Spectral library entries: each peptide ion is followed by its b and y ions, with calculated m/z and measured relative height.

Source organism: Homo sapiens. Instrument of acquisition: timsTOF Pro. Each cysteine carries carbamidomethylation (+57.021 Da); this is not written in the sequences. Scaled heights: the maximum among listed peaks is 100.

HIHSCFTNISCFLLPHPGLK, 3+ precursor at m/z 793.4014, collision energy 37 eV
251.150 = 26 [b2]
317.218 = 39 [y3]
414.271 = 100 [y4]
437.779 = 63 [y8^2]
499.219 = 71 [b8^2]
511.313 = 49 [y9^2]
551.330 = 51 [y5]
555.761 = 65 [b9^2]
591.329 = 100 [y10^2]
599.277 = 66 [b10^2]
634.845 = 58 [y11^2]
635.272 = 20 [b5]
648.383 = 80 [y6]
679.292 = 62 [b11^2]
691.387 = 41 [y12^2]
752.827 = 98 [b12^2]
761.467 = 57 [y7]
782.340 = 10 [b6]
809.369 = 83 [b13^2]
865.911 = 57 [b14^2]
874.551 = 46 [y8]
883.388 = 32 [b7]
982.967 = 10 [b16^2]
997.431 = 48 [b8]
1021.619 = 59 [y9]
1031.493 = 65 [b17^2]
1064.527 = 13 [y18^2]
1110.515 = 11 [b9]
1181.650 = 11 [y10]
1197.547 = 40 [b10]
1268.682 = 22 [y11]
1495.809 = 21 [y13]

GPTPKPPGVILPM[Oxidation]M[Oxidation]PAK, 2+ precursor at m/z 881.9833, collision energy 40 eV
315.203 = 82 [y3]
462.238 = 45 [y4]
481.277 = 73 [b5]
578.330 = 83 [b6]
706.326 = 74 [y6]
831.472 = 31 [b9]
932.494 = 42 [y8]
944.556 = 100 [b10]
1057.641 = 54 [b11]
1088.584 = 24 [y10]
1154.693 = 26 [b12]
1282.690 = 42 [y12]

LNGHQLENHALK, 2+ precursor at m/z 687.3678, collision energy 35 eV
260.197 = 100 [y2]
331.234 = 71 [y3]
422.215 = 75 [b4]
468.293 = 22 [y4]
550.273 = 63 [b5]
582.336 = 56 [y5]
663.357 = 60 [b6]
711.378 = 25 [y6]
792.400 = 10 [b7]
824.462 = 94 [y7]
906.443 = 71 [b8]
952.521 = 49 [y8]
1043.502 = 21 [b9]
1089.580 = 19 [y9]
1114.539 = 8 [b10]
1146.601 = 42 [y10]
1227.623 = 48 [b11]

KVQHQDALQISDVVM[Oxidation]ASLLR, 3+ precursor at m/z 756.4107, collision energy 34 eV
403.234 = 73 [y7^2]
404.209 = 46 [b7^2]
460.751 = 79 [b8^2]
488.319 = 82 [y4]
493.288 = 31 [b4]
524.780 = 76 [b9^2]
559.356 = 98 [y5]
581.322 = 73 [b10^2]
621.347 = 56 [b5]
624.838 = 79 [b11^2]
674.369 = 55 [y12^2]
682.352 = 73 [b12^2]
706.392 = 100 [y6]
731.886 = 49 [b13^2]
736.374 = 80 [b6]
766.429 = 59 [y14^2]
805.460 = 10 [y7]
807.411 = 60 [b7]
904.528 = 44 [y8]
920.495 = 53 [b8]
1048.553 = 60 [b9]
1106.587 = 39 [y10]
1219.672 = 44 [y11]

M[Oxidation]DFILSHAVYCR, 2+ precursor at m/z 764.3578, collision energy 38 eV
263.070 = 28 [b2]
335.150 = 45 [y2]
410.138 = 100 [b3]
498.213 = 38 [y3]
523.222 = 54 [b4]
597.281 = 51 [y4]
636.306 = 24 [b5]
668.318 = 66 [y5]
723.338 = 5 [b6]
805.377 = 34 [y6]
860.397 = 11 [b7]
892.409 = 36 [y7]
931.434 = 31 [b8]
1005.493 = 31 [y8]
1030.503 = 31 [b9]
1118.578 = 24 [y9]
1193.566 = 16 [b10]
1265.646 = 22 [y10]

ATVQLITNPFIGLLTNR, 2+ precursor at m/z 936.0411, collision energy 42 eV
289.162 = 48 [y2]
390.210 = 89 [y3]
400.219 = 65 [b4]
503.294 = 42 [y4]
513.303 = 59 [b5]
616.378 = 43 [y5]
626.387 = 82 [b6]
673.399 = 100 [y6]
727.435 = 43 [b7]
786.483 = 20 [y7]
841.478 = 34 [b8]
933.552 = 46 [y8]
938.531 = 9 [b9]
1030.604 = 32 [y9]
1144.647 = 43 [y10]
1245.695 = 43 [y11]
1255.704 = 41 [b12]
1358.779 = 52 [y12]
1471.863 = 20 [y13]
1599.922 = 29 [y14]